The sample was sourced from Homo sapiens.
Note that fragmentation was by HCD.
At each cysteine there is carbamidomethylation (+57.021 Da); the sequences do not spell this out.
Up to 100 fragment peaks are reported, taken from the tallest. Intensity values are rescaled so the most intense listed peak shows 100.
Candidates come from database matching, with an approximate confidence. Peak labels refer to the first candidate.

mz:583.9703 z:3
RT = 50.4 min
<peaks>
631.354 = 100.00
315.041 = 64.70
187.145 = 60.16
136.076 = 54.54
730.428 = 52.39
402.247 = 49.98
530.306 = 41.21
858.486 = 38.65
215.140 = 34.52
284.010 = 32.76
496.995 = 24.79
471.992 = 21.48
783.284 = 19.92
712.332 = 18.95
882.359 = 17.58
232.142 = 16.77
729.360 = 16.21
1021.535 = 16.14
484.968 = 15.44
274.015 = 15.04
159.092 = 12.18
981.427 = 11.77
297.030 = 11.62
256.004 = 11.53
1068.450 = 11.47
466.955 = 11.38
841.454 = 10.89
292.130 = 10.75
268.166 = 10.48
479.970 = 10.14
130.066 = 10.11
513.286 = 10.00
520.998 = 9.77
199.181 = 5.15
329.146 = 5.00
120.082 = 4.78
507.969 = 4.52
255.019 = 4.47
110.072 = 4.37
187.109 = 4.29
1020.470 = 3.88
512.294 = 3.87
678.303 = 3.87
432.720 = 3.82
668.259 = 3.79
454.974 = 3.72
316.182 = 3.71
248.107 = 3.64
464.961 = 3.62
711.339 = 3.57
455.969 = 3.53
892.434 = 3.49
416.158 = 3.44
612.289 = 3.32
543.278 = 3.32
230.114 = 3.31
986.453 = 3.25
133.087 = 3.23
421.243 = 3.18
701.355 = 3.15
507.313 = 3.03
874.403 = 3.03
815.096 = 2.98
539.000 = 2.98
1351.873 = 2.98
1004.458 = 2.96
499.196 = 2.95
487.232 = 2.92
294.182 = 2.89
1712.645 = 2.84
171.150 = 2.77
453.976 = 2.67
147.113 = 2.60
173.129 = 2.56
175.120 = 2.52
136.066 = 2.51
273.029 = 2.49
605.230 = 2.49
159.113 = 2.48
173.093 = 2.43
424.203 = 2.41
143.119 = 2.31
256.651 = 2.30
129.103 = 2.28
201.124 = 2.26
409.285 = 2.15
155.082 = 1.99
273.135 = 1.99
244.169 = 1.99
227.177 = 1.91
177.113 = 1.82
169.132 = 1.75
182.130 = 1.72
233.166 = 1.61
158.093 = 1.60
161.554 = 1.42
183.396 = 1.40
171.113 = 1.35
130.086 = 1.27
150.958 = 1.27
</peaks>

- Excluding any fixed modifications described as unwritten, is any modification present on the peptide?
  No reportable modification.

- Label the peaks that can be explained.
  imm(Y) 136.076; int. GI-CO 143.119; y(1)-NH3 158.093; imm(W) 159.092; int. GI 171.113; int. VT-CO 173.129; y(1) 175.120; a(2) 187.145; int. VT 201.124; b(2) 215.140; int. TQ 230.114; y(2) 232.142; int. YQ 292.130; y(6)++ 316.182; int. VDN 329.146; y(4) 402.247; int. DNW 416.158; y(5)-NH3 513.286; y(5) 530.306; b(5) 543.278; y(6) 631.354; b(6)-NH3 712.332; b(6) 729.360; y(7) 730.428; y(8)-NH3 841.454; y(8) 858.486; b(7)-H2O 874.403

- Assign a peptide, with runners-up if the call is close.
  TLVDNWYQVTQGIGR
Confidence: secure
Other candidates: none

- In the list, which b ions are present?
  b2, b5 and b6.